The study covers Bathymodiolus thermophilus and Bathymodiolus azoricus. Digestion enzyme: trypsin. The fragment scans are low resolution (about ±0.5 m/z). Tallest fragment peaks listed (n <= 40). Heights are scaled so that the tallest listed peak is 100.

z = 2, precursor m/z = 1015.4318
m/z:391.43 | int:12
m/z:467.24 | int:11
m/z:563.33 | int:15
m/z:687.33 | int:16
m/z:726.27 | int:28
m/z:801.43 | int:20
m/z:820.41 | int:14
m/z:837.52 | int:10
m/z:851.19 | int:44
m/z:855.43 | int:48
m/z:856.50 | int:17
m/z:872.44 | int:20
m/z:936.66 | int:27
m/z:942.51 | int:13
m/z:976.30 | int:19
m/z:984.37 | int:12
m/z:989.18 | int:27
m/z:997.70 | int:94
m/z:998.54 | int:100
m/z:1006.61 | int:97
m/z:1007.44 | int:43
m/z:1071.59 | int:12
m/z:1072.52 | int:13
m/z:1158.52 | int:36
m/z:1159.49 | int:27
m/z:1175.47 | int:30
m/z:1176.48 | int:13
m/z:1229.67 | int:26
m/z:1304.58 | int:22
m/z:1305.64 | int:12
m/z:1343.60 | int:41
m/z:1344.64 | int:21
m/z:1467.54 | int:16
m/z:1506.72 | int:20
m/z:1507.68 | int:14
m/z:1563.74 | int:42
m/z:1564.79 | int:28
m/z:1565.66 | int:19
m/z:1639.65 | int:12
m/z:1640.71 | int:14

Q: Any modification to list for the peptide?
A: Modifications to report: none.

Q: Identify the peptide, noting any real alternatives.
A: GTGNHGYNASTDEYGDMLK - 99%

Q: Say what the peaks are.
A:
* 391.43 = y_3
* 467.24 = b_5
* 563.33 = y_5
* 687.33 = b_7
* 726.27 = y_6
* 801.43 = b_8
* 820.41 = b_16²⁺
* 837.52 = y_7-H2O
* 851.19 = y_15²⁺
* 855.43 = y_7
* 856.50 = y_7 M+1
* 872.44 = b_9
* 936.66 = y_17²⁺
* 942.51 = b_10-NH3 or b_18²⁺
* 1006.61 = parent-H2O²⁺
* 1071.59 = y_9
* 1158.52 = y_10
* 1159.49 = y_10 M+1
* 1175.47 = b_12
* 1176.48 = b_12 M+1
* 1229.67 = y_11
* 1304.58 = b_13
* 1305.64 = b_13 M+1
* 1343.60 = y_12
* 1344.64 = y_12 M+1
* 1467.54 = b_14
* 1506.72 = y_13
* 1507.68 = y_13 M+1
* 1563.74 = y_14
* 1564.79 = y_14 M+1
* 1639.65 = b_16
* 1640.71 = b_16 M+1

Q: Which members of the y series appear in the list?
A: y3, y5, y6, y7, y9, y10, y11, y12, y13, y14, y15 and y17.

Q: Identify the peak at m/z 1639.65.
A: m/z 1639.65 is identified as b_16, representing the first 16 residues (GTGNHGYNASTDEYGD), charge 1+.

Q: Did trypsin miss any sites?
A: There are none.